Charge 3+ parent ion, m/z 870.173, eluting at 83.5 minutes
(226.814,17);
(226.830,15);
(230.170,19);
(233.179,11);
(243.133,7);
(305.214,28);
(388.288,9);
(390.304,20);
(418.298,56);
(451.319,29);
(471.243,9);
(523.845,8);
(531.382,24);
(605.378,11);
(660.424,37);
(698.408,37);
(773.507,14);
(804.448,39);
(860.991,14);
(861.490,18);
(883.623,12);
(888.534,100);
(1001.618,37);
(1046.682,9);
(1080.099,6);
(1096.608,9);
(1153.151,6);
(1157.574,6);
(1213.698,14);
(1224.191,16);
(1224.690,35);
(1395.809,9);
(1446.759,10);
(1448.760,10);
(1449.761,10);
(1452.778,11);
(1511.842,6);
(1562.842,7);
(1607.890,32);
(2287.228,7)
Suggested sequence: (+304.21)-ILELDIPDGEYYK(+304.21)K(+304.21)
How sure: 99%
Modifications: a TMTpro tag on the N-terminus, a TMTpro tag on K13 and a TMTpro tag on K14
Elemental formula: C103[13C]21H197N19[15N]6O34
Theoretical neutral mass: 2607.4981 Da
Matched intensity: 73%
Protein match: FHA domain-containing protein (Bd0474, Q6MQJ2)
Organism: Bdellovibrio bacteriovorus
Measured neutral mass: 2607.497 Da
Order not fixed by the main ion series: P7-D8, G9-E10
Fragment annotation: 243.133 (internal LE), 305.214 (tag ion), 390.304 (a1), 418.298 (b1), 451.319 (y1), 471.243 (internal LELD), 523.845 (y3++), 531.382 (b2), 605.378 (y4++), 660.424 (b3), 698.408 (y6++), 773.507 (b4), 804.448 (y8++), 860.991 (y9++), 861.490 (y9++ 13C), 883.623 (y2), 888.534 (b5), 1001.618 (b6), 1046.682 (y3), 1213.698 (b8), 1395.809 (y6), 1607.890 (y8)

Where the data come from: The sample material stems from Bdellovibrio bacteriovorus HD100. The sample: strain: HD100 and K-12 MG1655; material: cell pellet; genotype: wild type; medium: Ca/HEPES buffer. The proteins underwent trypsin digestion. Spectrometer: Orbitrap Fusion Lumos.